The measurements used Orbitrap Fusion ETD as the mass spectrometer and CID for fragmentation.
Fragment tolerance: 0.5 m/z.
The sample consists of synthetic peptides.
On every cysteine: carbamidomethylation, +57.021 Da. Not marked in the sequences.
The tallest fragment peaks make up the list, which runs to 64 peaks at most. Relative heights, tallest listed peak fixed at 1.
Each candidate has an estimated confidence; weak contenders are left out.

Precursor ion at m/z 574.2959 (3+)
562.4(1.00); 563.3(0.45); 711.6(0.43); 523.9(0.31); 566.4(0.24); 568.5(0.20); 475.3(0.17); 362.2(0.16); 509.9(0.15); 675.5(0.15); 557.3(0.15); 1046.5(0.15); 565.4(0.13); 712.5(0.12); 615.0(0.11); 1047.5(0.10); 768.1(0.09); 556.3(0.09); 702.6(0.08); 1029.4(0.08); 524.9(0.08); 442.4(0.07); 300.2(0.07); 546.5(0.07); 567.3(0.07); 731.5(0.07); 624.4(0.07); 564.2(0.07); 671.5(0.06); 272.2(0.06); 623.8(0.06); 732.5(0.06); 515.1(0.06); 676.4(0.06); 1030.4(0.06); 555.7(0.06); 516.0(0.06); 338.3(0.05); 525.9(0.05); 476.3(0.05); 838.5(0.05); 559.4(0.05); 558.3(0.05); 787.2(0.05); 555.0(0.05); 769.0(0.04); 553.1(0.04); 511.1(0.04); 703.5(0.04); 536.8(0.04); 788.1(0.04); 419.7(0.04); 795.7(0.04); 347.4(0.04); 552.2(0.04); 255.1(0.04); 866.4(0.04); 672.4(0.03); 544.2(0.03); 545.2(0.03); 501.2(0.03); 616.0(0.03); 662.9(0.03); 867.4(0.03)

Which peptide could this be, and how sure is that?
WLFHSPDYISISQK
Match confidence: high, 99%

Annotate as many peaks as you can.
a2 at 272.2; b2 at 300.2; y3 at 362.2; b7^2 at 442.4; y4 at 475.3; y4 M+1 at 476.3; b8^2 at 523.9; a4 at 556.3; y5 at 562.4; y5 M+1 at 563.3; b4-H2O at 566.4; b4-H2O M+1 at 567.3; prec-H2O^3 at 568.5; b10-H2O^2 at 615.0; y6 at 675.5; y6 M+1 at 676.4; y12-H2O^2 at 702.6; y12^2 at 711.6; y13^2 at 768.1; y7 at 838.5; b8 at 1046.5; b8 M+1 at 1047.5

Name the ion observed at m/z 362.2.
What appears at m/z 362.2 is y3, namely the last 3 residues (SQK), charge 1+.

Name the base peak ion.
The peak at m/z 562.4 is y5: the last 5 residues (SISQK), charge 1+.

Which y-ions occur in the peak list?
y3, y4, y5, y6, y7, y12 and y13.